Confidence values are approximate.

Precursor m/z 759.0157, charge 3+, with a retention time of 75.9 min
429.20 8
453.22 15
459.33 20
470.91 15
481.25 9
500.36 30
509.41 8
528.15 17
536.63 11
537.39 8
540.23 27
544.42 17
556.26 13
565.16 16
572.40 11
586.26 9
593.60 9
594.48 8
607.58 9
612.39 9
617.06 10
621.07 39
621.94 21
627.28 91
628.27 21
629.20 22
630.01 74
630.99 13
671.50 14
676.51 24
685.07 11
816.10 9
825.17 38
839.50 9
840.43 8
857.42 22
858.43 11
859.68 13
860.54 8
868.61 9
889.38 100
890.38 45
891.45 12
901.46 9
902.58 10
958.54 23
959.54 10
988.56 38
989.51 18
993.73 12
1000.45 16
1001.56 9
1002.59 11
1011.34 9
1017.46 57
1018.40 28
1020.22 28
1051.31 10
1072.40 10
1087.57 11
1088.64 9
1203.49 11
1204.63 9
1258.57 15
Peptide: VHYK[Carboxymethyl]GTLTNGEQFDSSYDR
Estimated probability: 0.70
Competing matches: something else 0.30
Neutral mass: 2274.025 Da
Ions assigned:
889.38,y7
627.28,y5
630.01,b11^2
1017.46,y8
890.38,y7 iso1
621.07,b11-H2O^2
825.17,b14^2
1020.22,y17^2
1018.40,y8 iso1
540.23,y4
958.54,b8
857.42,b7
628.27,y5 iso1
1000.45,y8-NH3
453.22,y3
1258.57,b11
993.73,b17^2
858.43,b7 iso1
1203.49,y10
959.54,b8 iso1
839.50,b7-H2O
1001.56,y8-NH3 iso1
1204.63,y10 iso1
868.61,b15^2
586.26,b4
509.41,y8^2
429.20,b7^2

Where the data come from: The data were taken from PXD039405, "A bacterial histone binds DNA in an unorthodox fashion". Recorded for this sample: organism: Bdellovibrio bacteriovorus; material: cells; extract: sucrose gradient top fraction (soluble cytosolic proteins); method: LTQ Orbitrap Velos, CID, 120 min stepped gradient. The proteins underwent trypsin digestion. MS2 fragmentation method: CID. The fragment scans are low resolution (about ±0.5 m/z).